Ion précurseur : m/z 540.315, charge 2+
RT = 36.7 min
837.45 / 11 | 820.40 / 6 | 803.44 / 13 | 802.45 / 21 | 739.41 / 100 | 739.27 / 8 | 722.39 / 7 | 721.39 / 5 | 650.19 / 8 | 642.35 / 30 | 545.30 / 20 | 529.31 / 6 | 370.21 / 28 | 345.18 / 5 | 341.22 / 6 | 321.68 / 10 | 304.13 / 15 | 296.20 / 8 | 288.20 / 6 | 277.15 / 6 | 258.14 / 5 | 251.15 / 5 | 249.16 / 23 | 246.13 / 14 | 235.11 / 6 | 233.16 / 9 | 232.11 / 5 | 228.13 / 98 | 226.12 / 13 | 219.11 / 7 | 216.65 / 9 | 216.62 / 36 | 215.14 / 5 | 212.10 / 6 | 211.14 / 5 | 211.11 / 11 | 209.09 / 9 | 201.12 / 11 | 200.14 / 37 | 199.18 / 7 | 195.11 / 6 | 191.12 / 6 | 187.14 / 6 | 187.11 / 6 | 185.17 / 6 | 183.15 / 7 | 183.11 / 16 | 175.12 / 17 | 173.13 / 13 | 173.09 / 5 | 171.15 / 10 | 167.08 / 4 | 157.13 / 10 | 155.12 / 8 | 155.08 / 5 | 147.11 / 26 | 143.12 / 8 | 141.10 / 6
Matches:
1. INIPPPSVSR | very strong, 98%
Elemental formula: C48H82N14O14
Calculated mass: 1078.6135 Da
Intensity explained: 49%
Bond coverage: 5 of 9
Protein match: Vigilin (HDLBP, A0A3Q1NND0)
Location: 256-265
Taxon: Bos taurus
Order not shown by the fragments: I1-N2, P6-S9
Peak assignments: y1 175.12; y5 545.30; y6 642.35; y6++ 321.68; y7 739.41; y7++ 370.21; b2 228.13; b3 341.22; y7-H2O 721.39; y7-NH3 722.39; b2-NH3 211.11; a2 200.14; internal IP-CO 183.15; internal SV 187.11; internal PP 195.11; internal IP 211.14

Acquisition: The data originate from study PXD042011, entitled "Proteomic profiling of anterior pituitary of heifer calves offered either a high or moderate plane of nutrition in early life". Source organism: Bos taurus. Conditions of this sample: material: anterior pituitary; time: 21 weeks of age. The digest was prepared with trypsin. Instrument: Q Exactive HF, HCD.